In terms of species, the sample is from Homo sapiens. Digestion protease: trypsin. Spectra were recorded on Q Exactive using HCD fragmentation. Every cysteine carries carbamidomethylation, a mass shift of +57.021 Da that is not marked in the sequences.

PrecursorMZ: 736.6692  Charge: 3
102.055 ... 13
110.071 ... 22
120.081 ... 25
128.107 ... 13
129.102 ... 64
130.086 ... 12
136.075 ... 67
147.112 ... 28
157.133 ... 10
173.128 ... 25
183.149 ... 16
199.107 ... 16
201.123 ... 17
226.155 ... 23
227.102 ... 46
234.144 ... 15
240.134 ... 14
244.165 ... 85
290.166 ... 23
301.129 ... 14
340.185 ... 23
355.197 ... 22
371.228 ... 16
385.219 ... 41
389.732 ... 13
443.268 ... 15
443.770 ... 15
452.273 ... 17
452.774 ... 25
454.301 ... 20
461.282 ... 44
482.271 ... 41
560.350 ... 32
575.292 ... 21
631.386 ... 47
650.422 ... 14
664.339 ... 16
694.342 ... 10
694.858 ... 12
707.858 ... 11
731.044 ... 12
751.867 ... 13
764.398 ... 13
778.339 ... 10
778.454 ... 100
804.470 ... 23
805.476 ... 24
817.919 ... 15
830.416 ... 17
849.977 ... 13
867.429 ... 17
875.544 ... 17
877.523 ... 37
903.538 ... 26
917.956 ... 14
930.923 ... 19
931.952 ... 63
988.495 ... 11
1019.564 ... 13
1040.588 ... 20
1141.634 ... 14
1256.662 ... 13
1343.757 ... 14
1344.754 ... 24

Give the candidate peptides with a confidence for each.
- VTM[Oxidation]NDEDMDTYVFAVGTRK (confident)

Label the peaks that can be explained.
778.454,y7
136.075,imm(Y)
129.102,y1-H2O
631.386,y6
461.282,y4
877.523,y8
560.350,y5
147.112,y1
173.128,a2
120.081,imm(F)
1040.588,y9
930.923,y16++
201.123,b2
443.268,y4-H2O
1141.634,y10
1256.662,y11
102.055,imm(E)
751.867,y13++
389.732,y7++
130.086,y1-NH3

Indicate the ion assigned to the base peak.
The peak at m/z 778.454 belongs to y7, i.e. the last 7 residues (FAVGTRK), charge 1+.

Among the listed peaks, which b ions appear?
b2.

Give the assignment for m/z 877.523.
m/z 877.523: y8, the last 8 residues (VFAVGTRK), charge 1+.

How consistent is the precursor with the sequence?
We calculate m/z 736.6698, so the error is -0.8 ppm.